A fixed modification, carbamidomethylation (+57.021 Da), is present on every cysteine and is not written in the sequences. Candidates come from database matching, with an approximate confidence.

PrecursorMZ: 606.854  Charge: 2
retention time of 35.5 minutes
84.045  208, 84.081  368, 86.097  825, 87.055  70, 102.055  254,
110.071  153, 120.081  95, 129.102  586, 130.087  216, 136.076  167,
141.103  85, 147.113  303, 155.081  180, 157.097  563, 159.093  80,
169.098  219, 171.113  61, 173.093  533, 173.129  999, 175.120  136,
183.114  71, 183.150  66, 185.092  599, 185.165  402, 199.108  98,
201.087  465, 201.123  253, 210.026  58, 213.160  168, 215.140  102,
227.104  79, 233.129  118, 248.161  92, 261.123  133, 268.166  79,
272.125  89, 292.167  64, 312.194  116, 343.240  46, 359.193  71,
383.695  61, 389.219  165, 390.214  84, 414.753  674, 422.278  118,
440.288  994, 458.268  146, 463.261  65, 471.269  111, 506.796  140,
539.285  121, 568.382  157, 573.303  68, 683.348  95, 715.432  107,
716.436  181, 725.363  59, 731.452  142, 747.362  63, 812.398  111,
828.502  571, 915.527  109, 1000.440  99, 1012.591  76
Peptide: SLPSPYKPPVK, very strong
Mods: none
Chemical formula: C58H93N13O15
Calculated mass: 1211.6914 Da
Share of listed intensity explained: 63%
Bond coverage: 8 of 10
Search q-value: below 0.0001
From protein: AGC kinase (BN1205_066990, B9PMK9)
Protein positions: 302-312
Taxon: Toxoplasma gondii
Precursor neutral mass: 1211.693 Da
Order taken from the database: S1-L2, P9-V10
Labelled peaks: imm(K-NH3) = 84.081, imm(L/I) = 86.097, y_1-H2O+ = 129.102, y_1-NH3+ = 130.087, imm(Y) = 136.076, y_1+ = 147.113, int(PS-CO) = 157.097, a_2+ = 173.129, b_2-H2O+ = 183.114, int(PS) = 185.092, b_2+ = 201.123, int(PY-CO) = 233.129, int(PY) = 261.123, int(YK) = 292.167, y_3+ = 343.240, int(PYK) = 389.219, y_7++ = 414.753, y_4-H2O+ = 422.278, y_4+ = 440.288, y_8++ = 458.268, y_9++ = 506.796, y_5+ = 568.382, int(PSPYK) = 573.303, y_6+ = 731.452, y_7+ = 828.502, y_8+ = 915.527, y_9+ = 1012.591
Probable second peptide in the scan: AEAESWYQTK, charge 2, m/z 606.78; its peaks: b_2+ = 201.087, y_2+ = 248.161, b_3+ = 272.125, y_4+ = 539.285, y_5+ = 725.363, y_6+ = 812.398

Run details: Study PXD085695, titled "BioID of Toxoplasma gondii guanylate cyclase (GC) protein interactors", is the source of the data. This one is from Toxoplasma gondii RH. Conditions of this sample: strain: RH; material: tachyzoites (purified from human foreskin fibroblasts); treatment: biotin 160 µM; time: 18 h; medium: D10 medium on human foreskin fibroblasts; extract: streptavidin pull-down of biotinylated proteins, on-bead trypsin digest. The protease here was trypsin. The experiment used Q Exactive as its mass spectrometer.